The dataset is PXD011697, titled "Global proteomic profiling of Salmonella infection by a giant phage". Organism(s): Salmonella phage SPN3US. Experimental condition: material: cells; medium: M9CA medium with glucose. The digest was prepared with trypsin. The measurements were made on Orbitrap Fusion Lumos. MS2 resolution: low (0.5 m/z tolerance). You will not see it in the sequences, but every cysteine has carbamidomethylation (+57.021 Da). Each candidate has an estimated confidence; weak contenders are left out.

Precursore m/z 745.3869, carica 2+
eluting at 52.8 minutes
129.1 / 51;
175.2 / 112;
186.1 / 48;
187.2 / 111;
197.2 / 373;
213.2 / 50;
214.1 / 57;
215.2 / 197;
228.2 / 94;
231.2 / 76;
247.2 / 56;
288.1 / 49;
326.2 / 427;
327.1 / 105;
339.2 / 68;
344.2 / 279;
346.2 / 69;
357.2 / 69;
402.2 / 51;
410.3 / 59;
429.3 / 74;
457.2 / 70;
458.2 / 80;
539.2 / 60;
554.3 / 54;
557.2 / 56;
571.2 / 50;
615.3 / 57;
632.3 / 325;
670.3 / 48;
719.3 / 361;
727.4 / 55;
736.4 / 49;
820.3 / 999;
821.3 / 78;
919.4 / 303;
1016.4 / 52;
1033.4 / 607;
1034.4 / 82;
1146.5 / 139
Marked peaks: 175.2 y1 +R, 632.3 y5, 719.3 y6 +S, 820.3 y7 +T, 919.4 y8 +V, 1033.4 y9 +N, 1146.5 y10 +I, 215.2 b2 +LT, 344.2 b3 +E, 457.2 b4 +I, 571.2 b5 +N, 670.3 b6 +V, 615.3 y5-NH3, 1016.4 y9-NH3, 197.2 b2-H2O, 326.2 b3-H2O, 554.3 b5-NH3, 187.2 a2, 429.3 a4, 736.4 parent-H2O(2+), 821.3 y7 M+1, 1034.4 y9 M+1
ID: LTEINVTSPTCVR (firm)
Modified residues: only the fixed ones; Chemical formula: C62H108N18O22S; Calculated monoisotopic mass: 1488.7606 Da; Intensity explained: 81%; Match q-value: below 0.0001; Neutral mass: 1488.759 Da